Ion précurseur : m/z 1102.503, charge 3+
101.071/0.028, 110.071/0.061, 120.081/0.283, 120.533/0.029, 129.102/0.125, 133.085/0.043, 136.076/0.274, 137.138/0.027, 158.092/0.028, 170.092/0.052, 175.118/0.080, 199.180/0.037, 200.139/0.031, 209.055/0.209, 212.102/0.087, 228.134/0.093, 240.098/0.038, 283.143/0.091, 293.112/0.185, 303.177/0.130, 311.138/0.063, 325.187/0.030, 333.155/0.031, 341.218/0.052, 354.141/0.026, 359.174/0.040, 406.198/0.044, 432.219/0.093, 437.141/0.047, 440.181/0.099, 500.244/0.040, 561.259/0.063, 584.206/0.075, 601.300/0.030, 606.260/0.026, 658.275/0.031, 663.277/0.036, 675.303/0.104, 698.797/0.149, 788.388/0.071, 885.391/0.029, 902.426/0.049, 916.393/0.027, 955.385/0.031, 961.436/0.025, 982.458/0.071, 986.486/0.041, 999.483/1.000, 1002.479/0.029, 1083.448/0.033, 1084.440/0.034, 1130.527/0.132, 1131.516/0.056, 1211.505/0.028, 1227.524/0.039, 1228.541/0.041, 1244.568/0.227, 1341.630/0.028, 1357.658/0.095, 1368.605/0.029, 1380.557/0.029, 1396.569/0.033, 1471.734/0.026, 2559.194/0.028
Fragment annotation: 175.118 (y1 +R); 303.177 (y2 +Q); 432.219 (y3 +E); 561.259 (y4 +E); 675.303 (y5 +N); 788.388 (y6 +L); 902.426 (y7 +N); 999.483 (y8 +P); 500.244 (y8^2); 1130.527 (y9 +M); 1244.568 (y10 +N); 1357.658 (y11 +L); 209.055 (b2 +AD(na)); 437.141 (b4 +NN); 584.206 (b5 +F); 955.385 (b8 +NKE); 1083.448 (b9 +Q); 1211.505 (b10 +Q); 606.260 (b10^2); 663.277 (b11^2 +N); 1396.569 (b12 +A); 698.797 (b12^2); 158.092 (y1-NH3); 658.275 (y5-NH3); 885.391 (y7-NH3); 982.458 (y8-NH3); 1227.524 (y10-NH3); 200.139 (internal LN-CO); 212.102 (internal PN); 228.134 (internal LN); 283.143 (internal FY-CO); 293.112 (internal YE); 311.138 (internal FY); 325.187 (internal PNL); 333.155 (internal NAF); 341.218 (internal ILN); 359.174 (internal LNM); 406.198 (internal YEI); 440.181 (internal FYE); 101.071 (imm Q); 120.081 (imm F); 136.076 (imm Y)
Top candidate: ADNNFNKEQQNAFYEILNMPNLNEEQR + a sodium ion in place of a proton (+21.982 Da) (site open) (confidence 0.90)
Source protein: Immunoglobulin G-binding protein A (spa, P38507)
Residues: 154-180
Species: Staphylococcus aureus

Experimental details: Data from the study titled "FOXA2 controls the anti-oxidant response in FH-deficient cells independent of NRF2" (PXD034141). This one is from Mus musculus. The sample: strain: Fh1fl/fl cell line; material: cells; genotype: wild type (Fh1 floxed); treatment: normal IgG pull-down; time: 48 hours culture; extract: RIME immunoprecipitation, on-bead tryptic digest. The enzyme used for digestion was trypsin. Measured on Q Exactive HF (HCD).